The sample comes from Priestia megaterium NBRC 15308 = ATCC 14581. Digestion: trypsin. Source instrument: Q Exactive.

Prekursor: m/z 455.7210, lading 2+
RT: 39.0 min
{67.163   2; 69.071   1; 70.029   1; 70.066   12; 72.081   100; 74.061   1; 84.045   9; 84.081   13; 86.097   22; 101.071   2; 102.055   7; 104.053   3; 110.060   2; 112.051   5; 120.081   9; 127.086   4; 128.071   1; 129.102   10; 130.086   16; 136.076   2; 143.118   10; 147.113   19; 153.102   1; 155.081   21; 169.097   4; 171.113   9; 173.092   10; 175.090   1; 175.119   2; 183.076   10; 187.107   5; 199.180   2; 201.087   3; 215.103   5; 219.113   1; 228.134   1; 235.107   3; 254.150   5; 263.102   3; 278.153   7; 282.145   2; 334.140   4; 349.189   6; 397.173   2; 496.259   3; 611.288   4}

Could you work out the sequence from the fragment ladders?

For precursor m/z 455.7210 and charge 2+: neutral mass 909.427 Da.

Reading the y ions from the C-terminus, with water plus a proton (19.018) as the start:
y1 147.113: +128.095 = K
y2 278.153: +131.040 = M
y3 349.189: +71.036 = A
y4 496.259: +147.070 = F
y5 611.288: +115.029 = D
MH+ minus the last y ion: 299.15 = a gap consistent with L/I + W

That gives <gap 299.15>DFAMK; these steps do not settle the rest.

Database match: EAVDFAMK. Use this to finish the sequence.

The gap of 299.15 is EAV, calculated 299.148.
Peptide mass: 909.427 Da (calculated).

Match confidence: confident
Fragment annotation: {"72.08": "imm. V", "147.11": "y1", "130.09": "y1-NH3", "84.08": "imm. K-NH3", "129.10": "y1-H2O", "183.08": "b2-H2O", "143.12": "internal AV-CO", "173.09": "a2", "171.11": "internal AV", "84.05": "imm. E-H2O", "120.08": "imm. F", "278.15": "y2", "102.06": "a1", "349.19": "y3", "187.11": "internal VD-CO", "215.10": "internal VD", "611.29": "y5", "334.14": "internal DFA", "496.26": "y4", "104.05": "imm. M", "201.09": "b2", "235.11": "internal DF-CO", "263.10": "internal DF", "282.15": "b3-H2O", "397.17": "b4-H2O", "219.11": "internal FA"}